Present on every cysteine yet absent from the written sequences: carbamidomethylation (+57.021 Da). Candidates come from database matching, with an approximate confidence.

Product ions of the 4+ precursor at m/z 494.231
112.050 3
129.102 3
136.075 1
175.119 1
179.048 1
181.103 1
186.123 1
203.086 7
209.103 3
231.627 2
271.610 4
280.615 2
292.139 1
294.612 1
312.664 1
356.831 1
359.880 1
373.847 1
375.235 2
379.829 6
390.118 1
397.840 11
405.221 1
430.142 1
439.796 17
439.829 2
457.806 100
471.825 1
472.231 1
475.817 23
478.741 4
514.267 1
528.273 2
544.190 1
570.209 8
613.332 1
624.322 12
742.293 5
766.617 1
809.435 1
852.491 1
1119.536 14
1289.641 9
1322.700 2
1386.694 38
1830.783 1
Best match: AHT(+79.97)PTPGIYM(+15.99)GKPSQHR (confidence 99%)
Modifications: phosphorylation on T3 and oxidation on M10 | Molecular formula: C82H129N26O27PS | Explained intensity: 35% | Bonds covered: 10 of 16 | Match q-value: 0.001 | Source protein: RRM domain-containing protein (A0A913WWF5) | Location: 202-218 | Order not fixed by the main ion series: A1-H2, P4-T5, G11-K12, P13-H16
Fragment assignments:
mz,ion
1386.694,y12
1119.536,y9
624.322,y5
1289.641,y11
570.209,b5-H2O
742.293,b7
478.741,y8++
209.103,b2
1322.700,y12-CH4SO
175.119,y1
294.612,b5++
312.664,y5++
390.118,b3
136.075,Imm-Y
405.221,y7++
292.139,b3-H3PO4
373.847,y9+++
809.435,y7

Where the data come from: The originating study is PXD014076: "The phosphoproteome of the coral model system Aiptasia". The sample derives from Exaiptasia diaphana. Sample conditions: material: whole anemones; extract: TiO2 phosphopeptide enrichment after high pH fractionation. Protein cleavage by trypsin. Where isotope peaks gave a fragment's charge, it was converted to its singly charged m/z.